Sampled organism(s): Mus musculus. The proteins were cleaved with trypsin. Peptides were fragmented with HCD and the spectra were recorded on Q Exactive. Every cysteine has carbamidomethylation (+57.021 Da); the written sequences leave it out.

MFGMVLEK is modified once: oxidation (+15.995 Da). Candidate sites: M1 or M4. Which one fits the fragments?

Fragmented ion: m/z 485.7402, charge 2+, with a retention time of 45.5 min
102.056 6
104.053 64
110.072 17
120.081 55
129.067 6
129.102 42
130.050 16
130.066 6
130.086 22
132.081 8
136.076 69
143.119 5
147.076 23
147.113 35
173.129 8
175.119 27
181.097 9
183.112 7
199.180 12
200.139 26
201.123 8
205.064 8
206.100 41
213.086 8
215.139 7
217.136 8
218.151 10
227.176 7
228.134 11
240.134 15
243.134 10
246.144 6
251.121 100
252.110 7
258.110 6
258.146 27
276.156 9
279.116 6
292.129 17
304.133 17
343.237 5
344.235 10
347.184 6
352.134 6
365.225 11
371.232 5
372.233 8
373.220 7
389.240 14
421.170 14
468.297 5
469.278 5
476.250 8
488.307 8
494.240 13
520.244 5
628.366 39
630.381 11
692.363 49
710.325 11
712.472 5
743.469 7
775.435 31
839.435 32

The site is M4: MFGM(ox)VLEK. For b2+ at 279.116, y6+ at 692.363 and y7+ at 839.435, M4 gives a match and placement on M1 gives none.

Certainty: 0.99
Fragment assignments:
  102.056 imm(E)
  104.053 imm(M)
  120.081 imm(F)
  129.102 y1-H2O+
  130.086 y1-NH3+
  147.113 y1+
  251.121 a2+
  258.146 y2-H2O+
  276.156 y2+
  279.116 b2+
  304.133 int. GM(ox)V
  352.134 int. FGM(ox)
  371.232 y3-H2O+
  389.240 y3+
  488.307 y4+
  628.366 y6-CH4SO+
  692.363 y6+
  775.435 y7-CH4SO+
  839.435 y7+